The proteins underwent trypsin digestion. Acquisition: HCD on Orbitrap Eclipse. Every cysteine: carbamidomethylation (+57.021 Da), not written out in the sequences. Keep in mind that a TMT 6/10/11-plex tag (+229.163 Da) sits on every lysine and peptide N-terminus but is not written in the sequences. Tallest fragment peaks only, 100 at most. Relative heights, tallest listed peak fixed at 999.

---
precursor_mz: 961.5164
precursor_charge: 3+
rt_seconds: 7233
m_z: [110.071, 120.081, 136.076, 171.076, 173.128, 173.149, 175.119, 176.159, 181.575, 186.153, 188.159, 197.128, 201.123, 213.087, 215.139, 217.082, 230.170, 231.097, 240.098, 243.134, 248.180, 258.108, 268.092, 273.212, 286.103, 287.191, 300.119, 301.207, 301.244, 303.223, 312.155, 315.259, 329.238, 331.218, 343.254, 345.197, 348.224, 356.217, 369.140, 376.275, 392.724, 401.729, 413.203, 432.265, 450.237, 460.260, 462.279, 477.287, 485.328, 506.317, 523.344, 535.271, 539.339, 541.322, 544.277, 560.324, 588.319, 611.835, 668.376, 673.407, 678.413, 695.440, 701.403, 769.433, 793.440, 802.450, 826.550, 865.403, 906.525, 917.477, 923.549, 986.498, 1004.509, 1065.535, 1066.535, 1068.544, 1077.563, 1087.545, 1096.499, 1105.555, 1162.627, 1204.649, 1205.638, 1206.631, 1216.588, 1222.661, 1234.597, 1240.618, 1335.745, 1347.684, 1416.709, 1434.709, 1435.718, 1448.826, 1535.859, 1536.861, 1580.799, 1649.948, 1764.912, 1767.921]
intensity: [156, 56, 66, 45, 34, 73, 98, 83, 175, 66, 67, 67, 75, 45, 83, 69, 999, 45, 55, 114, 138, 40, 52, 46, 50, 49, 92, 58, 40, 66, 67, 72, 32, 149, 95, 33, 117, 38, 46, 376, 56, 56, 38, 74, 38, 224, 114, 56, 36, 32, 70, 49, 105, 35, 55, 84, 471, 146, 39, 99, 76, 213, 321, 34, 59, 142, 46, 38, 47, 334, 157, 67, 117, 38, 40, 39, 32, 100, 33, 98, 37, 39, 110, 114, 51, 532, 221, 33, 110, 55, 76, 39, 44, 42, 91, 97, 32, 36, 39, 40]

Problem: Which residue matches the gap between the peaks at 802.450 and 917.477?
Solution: The peaks are 115.027 apart, matching aspartate (D) with residue mass 115.027.

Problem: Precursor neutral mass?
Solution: The value is 2881.527 Da, the product of (m/z − 1.00728) and 3.

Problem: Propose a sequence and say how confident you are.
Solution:
  TEQLTDSTEISLLPSDIDRYK | 99%

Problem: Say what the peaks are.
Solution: imm Y at 136.076, IS-CO internal at 173.128, LT-H2O internal at 197.128, IS internal at 201.123, TE-H2O internal at 213.087, LT internal at 215.139, TD internal at 217.082, whole tag at 230.170, TE internal at 231.097, EQ-H2O internal at 240.098, EI internal at 243.134, EQ internal at 258.108, PSD internal at 300.119, a1 at 303.223, b1 at 331.218, y3^2+ at 348.224, y1 at 376.275, LPSD internal at 413.203, a2 at 432.265, b2 at 460.260, y5^2+ at 462.279, y2 at 539.339, a3 at 560.324, b3 at 588.319, y8^2+ at 611.835, y9^2+ at 668.376, a4 at 673.407, y3-NH3 at 678.413, y3 at 695.440, b4 at 701.403, y4-NH3 at 793.440, b5 at 802.450, y5-NH3 at 906.525, b6 at 917.477, y5 at 923.549, b7-H2O at 986.498, b7 at 1004.509, a8 at 1077.563, b8-H2O at 1087.545, b8 at 1105.555, y8-H2O at 1204.649, y8-NH3 at 1205.638, y8-NH3 13C at 1206.631, b9-H2O at 1216.588, y8 at 1222.661, b9 at 1234.597, y9 at 1335.745, b10 at 1347.684, b11-H2O at 1416.709, b11 at 1434.709, b11 13C at 1435.718, y10 at 1448.826, y11 at 1535.859, y11 13C at 1536.861

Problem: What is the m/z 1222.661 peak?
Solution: m/z 1222.661 is identified as y8, representing the last 8 residues (PSDIDRYK), charge 1+.